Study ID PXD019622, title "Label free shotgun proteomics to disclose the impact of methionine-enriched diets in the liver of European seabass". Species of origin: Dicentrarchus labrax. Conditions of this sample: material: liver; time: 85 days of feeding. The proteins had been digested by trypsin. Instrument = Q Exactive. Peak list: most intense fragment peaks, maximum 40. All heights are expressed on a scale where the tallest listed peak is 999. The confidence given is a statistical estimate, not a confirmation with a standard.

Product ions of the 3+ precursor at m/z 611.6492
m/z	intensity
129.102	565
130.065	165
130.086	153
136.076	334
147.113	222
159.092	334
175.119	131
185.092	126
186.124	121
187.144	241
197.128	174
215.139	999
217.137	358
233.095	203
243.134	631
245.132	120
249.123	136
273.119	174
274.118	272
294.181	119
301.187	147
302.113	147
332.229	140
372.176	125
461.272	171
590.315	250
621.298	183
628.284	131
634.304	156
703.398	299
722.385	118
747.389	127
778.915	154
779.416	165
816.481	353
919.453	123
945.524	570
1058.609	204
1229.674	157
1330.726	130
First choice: LEEMTGNIELLEEGKK, 99%
Modified residues: none; Share of listed intensity explained: 59%; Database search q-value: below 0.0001; Organism: Dicentrarchus labrax; Residues the ladder does not order: L1-E2, G6-N7, G14-K15
Fragment matches: 147.113 = y1 | 332.229 = y3 | 461.272 = y4 | 590.315 = y5 | 703.398 = y6 | 816.481 = y7 | 945.524 = y8 | 1058.609 = y9 | 1229.674 = y11 | 1330.726 = y12 | 243.134 = b2 | 372.176 = b3 | 129.102 = y1-H2O | 130.086 = y1-NH3 | 722.385 = y13-H2O++ | 215.139 = a2 | 186.124 = internal-GK | 233.095 = internal-MT | 273.119 = internal-TGN